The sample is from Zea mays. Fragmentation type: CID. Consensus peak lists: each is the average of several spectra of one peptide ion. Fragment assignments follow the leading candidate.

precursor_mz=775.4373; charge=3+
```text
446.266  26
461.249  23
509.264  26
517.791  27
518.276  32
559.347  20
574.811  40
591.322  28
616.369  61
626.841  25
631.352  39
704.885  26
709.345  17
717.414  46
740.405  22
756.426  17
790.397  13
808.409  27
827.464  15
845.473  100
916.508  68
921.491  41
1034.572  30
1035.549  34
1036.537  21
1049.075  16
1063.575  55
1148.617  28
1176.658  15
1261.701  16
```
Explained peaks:
ion	m/z
y4+	446.266
y5+	559.347
y6+	616.369
y7+	717.414
y9+	845.473
y10+	916.508
y11+	1063.575
y12+	1176.658
y21++	1049.075
b11+	1148.617
b12+	1261.701
y8-H2O+	756.426
y9-H2O+	827.464
Top hit: INPPDVAQTVLIFAAGTGISAIR
Reliability: 90%
Molecular formula: C105H174N28O31; Explained intensity: 51%; Order taken from the database: I1-N2, P3-L11, A15-G16, S20-R23